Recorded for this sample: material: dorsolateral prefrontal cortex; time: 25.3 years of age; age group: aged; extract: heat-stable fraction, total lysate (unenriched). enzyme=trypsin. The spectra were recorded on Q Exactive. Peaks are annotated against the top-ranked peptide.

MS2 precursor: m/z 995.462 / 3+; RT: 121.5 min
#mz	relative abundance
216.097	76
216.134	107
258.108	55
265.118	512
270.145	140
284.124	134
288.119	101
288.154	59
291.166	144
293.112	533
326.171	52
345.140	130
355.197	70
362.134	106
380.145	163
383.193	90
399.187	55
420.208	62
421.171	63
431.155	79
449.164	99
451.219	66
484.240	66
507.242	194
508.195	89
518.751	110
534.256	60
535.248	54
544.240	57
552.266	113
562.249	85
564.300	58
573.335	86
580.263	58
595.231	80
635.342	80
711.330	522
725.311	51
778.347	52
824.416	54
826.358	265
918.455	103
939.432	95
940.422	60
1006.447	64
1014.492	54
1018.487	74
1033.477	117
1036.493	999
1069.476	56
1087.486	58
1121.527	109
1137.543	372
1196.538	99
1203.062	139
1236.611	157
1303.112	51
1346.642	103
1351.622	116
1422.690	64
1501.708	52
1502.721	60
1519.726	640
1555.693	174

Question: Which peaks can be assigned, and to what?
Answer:
* 291.17 = y3
* 420.21 = y4
* 507.24 = y5
* 711.33 = y7
* 826.36 = y8
* 939.43 = y9
* 1036.49 = y10
* 518.75 = y10²⁺
* 1137.54 = y11
* 1236.61 = y12
* 1351.62 = y13
* 1422.69 = y14
* 1519.73 = y15
* 824.42 = y16²⁺
* 1121.53 = y21²⁺
* 1203.06 = y22²⁺
* 1303.11 = y24²⁺
* 1346.64 = y25²⁺
* 293.11 = b2
* 380.15 = b3
* 580.26 = b5
* 216.13 = y2-H2O
* 1018.49 = y10-H2O
* 1501.71 = y15-H2O
* 362.13 = b3-H2O
* 449.16 = b4-H2O
* 562.25 = b5-H2O
* 725.31 = b6-H2O
* 265.12 = a2
* 552.27 = a5
* 216.10 = int(SQ)
* 258.11 = int(QE)
* 270.15 = int(SSL-H2O)
* 284.12 = int(PAD)
* 288.15 = int(SSL)
* 326.17 = int(PLN[+0.9840])
* 345.14 = int(SQE)
* 383.19 = int(PADV)
* 421.17 = int(QEY)
* 451.22 = int(SSLY)
* 484.24 = int(PADVT)
* 1502.72 = y15-H2O+i

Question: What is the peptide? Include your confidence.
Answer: YESSLYSQEYSKPADVTPLN[+0.9840]GFSEGSK 0.99

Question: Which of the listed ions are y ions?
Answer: y3, y4, y5, y7, y8, y9, y10, y11, y12, y13, y14, y15, y16, y21, y22, y24 and y25.